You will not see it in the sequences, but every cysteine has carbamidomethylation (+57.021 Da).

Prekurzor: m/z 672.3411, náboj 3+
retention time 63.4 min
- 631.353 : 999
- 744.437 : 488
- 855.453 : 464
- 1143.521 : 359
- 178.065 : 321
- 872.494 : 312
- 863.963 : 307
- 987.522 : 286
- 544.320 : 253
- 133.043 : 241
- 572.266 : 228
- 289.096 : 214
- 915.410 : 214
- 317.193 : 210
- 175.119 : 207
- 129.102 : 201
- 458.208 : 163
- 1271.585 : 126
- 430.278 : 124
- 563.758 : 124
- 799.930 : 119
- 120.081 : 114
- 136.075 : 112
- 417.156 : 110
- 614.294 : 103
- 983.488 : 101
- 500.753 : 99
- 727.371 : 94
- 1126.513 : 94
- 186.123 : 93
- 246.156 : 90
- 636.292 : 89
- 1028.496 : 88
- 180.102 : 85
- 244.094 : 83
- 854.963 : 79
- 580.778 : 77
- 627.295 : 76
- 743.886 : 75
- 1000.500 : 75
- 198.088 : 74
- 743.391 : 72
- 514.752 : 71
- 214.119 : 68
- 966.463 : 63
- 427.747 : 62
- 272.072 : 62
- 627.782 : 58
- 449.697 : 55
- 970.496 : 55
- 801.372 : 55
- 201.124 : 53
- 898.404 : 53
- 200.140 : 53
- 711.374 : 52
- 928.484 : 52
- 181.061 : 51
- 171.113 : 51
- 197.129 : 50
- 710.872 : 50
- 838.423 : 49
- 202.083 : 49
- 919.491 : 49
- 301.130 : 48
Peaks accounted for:
* 631.353 = y6
* 744.437 = y7
* 1143.521 = b9
* 872.494 = y8
* 863.963 = y15^2
* 987.522 = y9
* 544.320 = y5
* 133.043 = a1
* 572.266 = b9^2
* 289.096 = b2
* 915.410 = b7
* 317.193 = y3
* 175.119 = y1
* 458.208 = b7^2
* 1271.585 = b10
* 430.278 = y4
* 799.930 = y14^2
* 417.156 = b3
* 246.156 = y2
* 636.292 = b10^2
* 1028.496 = b8
* 244.094 = int. DQ
* 854.963 = y15-H2O^2
* 743.886 = y13^2 iso1
* 1000.500 = a8
* 743.391 = y13^2
* 514.752 = b8^2
* 427.747 = y8-H2O^2
* 272.072 = b2-NH3
* 627.782 = b10-NH3^2
* 449.697 = b7-NH3^2
* 970.496 = y9-NH3
* 801.372 = b6
* 201.124 = int. LS
* 202.083 = int. SN
Candidates:
#1 CQQLRDNLDQLSNIAAR	99%
PTMs: only the fixed ones | Calculated monoisotopic mass: 2014.0014 Da | Precursor error: +0.0 ppm | Bonds covered: 14 of 16 | Measured neutral mass: 2014.001 Da

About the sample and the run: The digest was prepared with trypsin. Which instrument? Q Exactive HF.